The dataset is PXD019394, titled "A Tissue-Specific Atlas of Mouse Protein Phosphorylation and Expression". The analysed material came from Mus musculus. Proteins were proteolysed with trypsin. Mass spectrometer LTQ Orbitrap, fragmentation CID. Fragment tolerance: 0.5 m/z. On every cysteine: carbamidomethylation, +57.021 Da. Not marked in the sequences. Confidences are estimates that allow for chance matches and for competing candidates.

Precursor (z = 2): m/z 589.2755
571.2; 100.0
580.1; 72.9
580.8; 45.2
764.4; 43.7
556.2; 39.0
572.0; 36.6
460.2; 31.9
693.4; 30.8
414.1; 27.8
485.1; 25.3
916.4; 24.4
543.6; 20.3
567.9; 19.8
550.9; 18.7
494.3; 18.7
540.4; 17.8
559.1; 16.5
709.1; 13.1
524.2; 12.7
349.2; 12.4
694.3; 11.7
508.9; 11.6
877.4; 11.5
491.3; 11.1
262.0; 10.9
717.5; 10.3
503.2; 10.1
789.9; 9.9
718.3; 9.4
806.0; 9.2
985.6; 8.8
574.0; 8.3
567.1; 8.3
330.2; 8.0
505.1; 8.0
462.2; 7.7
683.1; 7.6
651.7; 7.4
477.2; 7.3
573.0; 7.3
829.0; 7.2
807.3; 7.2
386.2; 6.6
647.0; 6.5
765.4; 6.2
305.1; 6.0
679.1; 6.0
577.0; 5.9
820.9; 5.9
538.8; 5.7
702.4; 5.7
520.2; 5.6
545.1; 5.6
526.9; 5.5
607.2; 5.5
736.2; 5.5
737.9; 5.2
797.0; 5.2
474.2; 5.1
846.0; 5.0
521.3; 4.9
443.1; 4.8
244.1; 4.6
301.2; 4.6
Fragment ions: 262.0 = y2 +SR; 349.2 = y3 +S; 477.2 = y4 +Q; 693.4 = y6 +SE; 764.4 = y7 +A; 877.4 = y8 +I; 503.2 = y9++ +Q; 301.2 = b2 +[Carbamyl]-EQ; 414.1 = b3 +I; 485.1 = b4 +A; 916.4 = b8; 244.1 = y2-H2O; 460.2 = y4-NH3; 386.2 = a3; 580.1 = p-H2O++; 694.3 = y6 13C; 765.4 = y7 13C
Sequence: [Carbamyl]-EQIASEQSSR (high, 90%)
Elemental formula: C45H76N16O21
Theoretical neutral mass: 1176.5371 Da
Bond coverage: 7 of 9
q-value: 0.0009
From protein: Saccharopine dehydrogenase-like oxidoreductase (Sccpdh, Q8R127)
Location: 30-39
Taxon: Mus musculus
Precursor neutral mass: 1176.536 Da
Residues whose order the peaks leave open: S5-E6, S9-R10